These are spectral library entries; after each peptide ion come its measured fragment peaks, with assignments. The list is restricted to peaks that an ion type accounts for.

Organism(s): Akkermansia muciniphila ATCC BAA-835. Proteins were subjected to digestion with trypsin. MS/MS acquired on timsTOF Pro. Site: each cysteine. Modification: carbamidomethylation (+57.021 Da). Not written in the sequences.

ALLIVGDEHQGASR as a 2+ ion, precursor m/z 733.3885
298.211(130) = b(3)+
383.298(41) = a(4)+
390.209(31) = y(4)+
411.294(75) = b(4)+
482.368(13) = a(5)+
510.365(23) = b(5)+
518.267(34) = y(5)+
641.330(143) = y(12)++
655.320(69) = y(6)+
784.365(45) = y(7)+
899.396(21) = y(8)+
956.415(210) = y(9)+
1055.485(216) = y(10)+
1168.576(13) = y(11)+
1169.582(13) = y(11)+ M+1
1465.772(999) = p+
Certainty: near certain, 99%

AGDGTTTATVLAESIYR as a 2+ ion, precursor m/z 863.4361
301.118(78) = b(4)+
338.186(93) = y(2)+
384.149(166) = b(5)-H2O+
485.195(392) = b(6)-H2O+
538.299(418) = y(4)+
604.251(235) = b(7)+
667.337(371) = y(5)+
675.295(561) = b(8)+
738.374(999) = y(6)+
758.325(128) = b(9)-H2O+
790.397(89) = y(15)-H2O++
851.461(720) = y(7)+
950.526(227) = y(8)+
970.487(279) = b(11)-H2O+
1051.589(242) = y(9)+
Certainty: near certain, 99%

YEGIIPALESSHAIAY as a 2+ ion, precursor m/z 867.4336
293.118(34) = b(2)+
350.132(58) = b(3)+
435.222(125) = a(4)+
463.217(233) = b(4)+
576.303(297) = b(5)+
636.339(82) = y(12)++
748.362(48) = y(7)+
776.891(61) = b(15)++
877.388(69) = y(8)+
986.521(38) = b(9)+
1061.516(39) = y(10)+
1158.578(260) = y(11)+
1271.650(98) = y(12)+
1733.876(999) = p+
Certainty: near certain, 99%

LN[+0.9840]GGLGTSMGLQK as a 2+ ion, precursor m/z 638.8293
229.122(33) = b(2)+
275.175(23) = y(2)+
286.142(26) = b(3)+
315.167(46) = a(4)+
325.152(30) = b(4)-H2O+
343.162(42) = b(4)+
411.220(19) = y(8)++
428.248(82) = y(4)-NH3+
445.279(49) = y(4)+
456.247(29) = b(5)+
513.262(19) = b(6)+
515.770(10) = y(11)-H2O++
576.313(47) = y(5)+
596.306(17) = b(7)-H2O+
663.346(86) = y(6)+
764.393(105) = y(7)+
803.410(22) = y(8)-H2O+
804.390(12) = y(8)-NH3+
814.362(13) = b(9)-H2O+
821.415(321) = y(8)+
832.383(16) = b(9)+
889.396(29) = b(10)+
934.500(50) = y(9)+
991.520(27) = y(10)+
1048.539(22) = y(11)+
1130.546(11) = b(12)+
1145.573(23) = y(12)-H2O+
1163.571(179) = y(12)+
1276.654(999) = p+
Certainty: near certain, 99%